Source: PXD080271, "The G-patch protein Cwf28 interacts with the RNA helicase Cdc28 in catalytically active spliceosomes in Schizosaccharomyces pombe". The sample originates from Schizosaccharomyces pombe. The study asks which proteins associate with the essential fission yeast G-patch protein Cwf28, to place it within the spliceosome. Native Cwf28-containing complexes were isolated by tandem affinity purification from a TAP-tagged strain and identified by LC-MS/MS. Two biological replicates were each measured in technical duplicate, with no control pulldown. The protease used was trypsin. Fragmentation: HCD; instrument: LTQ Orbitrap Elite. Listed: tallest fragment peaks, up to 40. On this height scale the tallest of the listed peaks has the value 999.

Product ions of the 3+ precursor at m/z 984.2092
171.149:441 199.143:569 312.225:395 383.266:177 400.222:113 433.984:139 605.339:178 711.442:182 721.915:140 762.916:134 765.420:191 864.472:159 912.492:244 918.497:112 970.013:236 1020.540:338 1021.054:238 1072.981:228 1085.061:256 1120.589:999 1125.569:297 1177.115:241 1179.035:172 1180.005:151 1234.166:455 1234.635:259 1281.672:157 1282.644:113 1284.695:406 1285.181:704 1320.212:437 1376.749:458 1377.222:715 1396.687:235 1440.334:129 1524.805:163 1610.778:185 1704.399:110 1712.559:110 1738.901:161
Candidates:
  VVLATNIAETSITIDGVNFVIDSGFVKQ: likely, 75%
Peak labels:
1120.589: y21++
199.143: b2+
1376.749: y26++
171.149: a2+
312.225: b3+
1020.540: y19++
1085.061: y20++
1177.115: y22++
970.013: y18++
711.442: b7+
383.266: b4+
1524.805: b15-NH3+
1738.901: y16+
400.222: internal LATN